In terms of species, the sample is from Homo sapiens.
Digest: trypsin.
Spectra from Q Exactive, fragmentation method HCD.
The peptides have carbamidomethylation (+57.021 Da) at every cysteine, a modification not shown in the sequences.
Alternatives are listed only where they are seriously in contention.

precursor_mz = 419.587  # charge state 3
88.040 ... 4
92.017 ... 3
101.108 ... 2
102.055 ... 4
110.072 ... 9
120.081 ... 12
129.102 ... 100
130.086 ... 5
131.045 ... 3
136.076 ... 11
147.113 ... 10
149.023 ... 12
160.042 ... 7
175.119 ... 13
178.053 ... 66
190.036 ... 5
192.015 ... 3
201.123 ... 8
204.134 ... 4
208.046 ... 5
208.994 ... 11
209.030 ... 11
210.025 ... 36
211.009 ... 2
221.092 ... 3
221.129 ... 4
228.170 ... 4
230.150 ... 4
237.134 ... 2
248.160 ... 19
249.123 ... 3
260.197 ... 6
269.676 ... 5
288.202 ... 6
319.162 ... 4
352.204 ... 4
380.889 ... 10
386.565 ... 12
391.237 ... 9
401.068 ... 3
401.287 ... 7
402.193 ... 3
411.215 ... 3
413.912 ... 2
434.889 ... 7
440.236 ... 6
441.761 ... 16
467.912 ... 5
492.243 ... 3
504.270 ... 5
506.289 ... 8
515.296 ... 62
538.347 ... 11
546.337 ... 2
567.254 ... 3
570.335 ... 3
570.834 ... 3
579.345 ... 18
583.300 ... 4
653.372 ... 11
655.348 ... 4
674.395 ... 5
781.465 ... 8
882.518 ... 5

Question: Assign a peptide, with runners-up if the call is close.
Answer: VKFTKDHLIR [99%]

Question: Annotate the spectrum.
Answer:
imm(D) 88.040
imm(K) 101.108
imm(H) 110.072
imm(F) 120.081
y1 175.119
b2 228.170
y4++ 269.676
y2 288.202
y9+++ 386.565
y6++ 391.237
y3 401.287
prec-NH3+++ 413.912
y7++ 441.761
internal FTKD 492.243
y8-H2O++ 506.289
y8++ 515.296
y4 538.347
y9-H2O++ 570.335
y9-NH3++ 570.834
y9++ 579.345
y5 653.372
y6 781.465
y7 882.518